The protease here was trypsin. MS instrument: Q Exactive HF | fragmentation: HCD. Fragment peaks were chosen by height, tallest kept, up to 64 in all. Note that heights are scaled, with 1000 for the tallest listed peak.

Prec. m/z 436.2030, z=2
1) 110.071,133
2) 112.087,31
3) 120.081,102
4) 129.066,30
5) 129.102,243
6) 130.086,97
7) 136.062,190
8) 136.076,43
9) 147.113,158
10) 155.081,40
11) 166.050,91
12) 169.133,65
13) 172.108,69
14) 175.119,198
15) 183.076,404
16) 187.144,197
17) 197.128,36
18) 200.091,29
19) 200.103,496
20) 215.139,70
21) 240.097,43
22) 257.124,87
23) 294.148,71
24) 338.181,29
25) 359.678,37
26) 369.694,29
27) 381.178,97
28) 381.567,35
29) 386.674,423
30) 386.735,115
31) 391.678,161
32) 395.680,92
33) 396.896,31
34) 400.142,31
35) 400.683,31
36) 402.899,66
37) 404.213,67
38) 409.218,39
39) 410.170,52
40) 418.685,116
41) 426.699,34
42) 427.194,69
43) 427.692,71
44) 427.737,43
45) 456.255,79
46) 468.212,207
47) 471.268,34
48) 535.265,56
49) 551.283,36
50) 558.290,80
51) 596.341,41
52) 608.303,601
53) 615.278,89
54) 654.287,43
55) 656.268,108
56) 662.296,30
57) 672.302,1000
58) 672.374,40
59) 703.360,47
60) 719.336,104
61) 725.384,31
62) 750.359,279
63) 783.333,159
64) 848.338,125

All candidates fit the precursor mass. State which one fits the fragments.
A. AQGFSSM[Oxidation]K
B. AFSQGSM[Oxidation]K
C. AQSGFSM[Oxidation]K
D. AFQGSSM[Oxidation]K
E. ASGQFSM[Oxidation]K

A = AQGFSSM[Oxidation]K. Matched ions (b and y): 9 for A, 4 for B, 6 for C, 5 for D and 4 for E.

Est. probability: 0.99
Peak identities: y6 at 672.302, y6-CH4SO at 608.303, b2 at 200.103, b2-NH3 at 183.076, y1-H2O at 129.102, y4 at 468.212, y7-H2O(2+) at 391.678, y7-NH3 at 783.333, y1 at 147.113, immonium F at 120.081, y1-NH3 at 130.086, y3 at 381.178, y5 at 615.278, b3 at 257.124, prec-NH3(2+) at 427.692, y2 at 294.148, a2 at 172.108, prec-H2O(2+) at 427.194, y4-CH4SO at 404.213, b3-NH3 at 240.097, y6-H2O at 654.287, y5-CH4SO at 551.283, y7(2+) at 400.683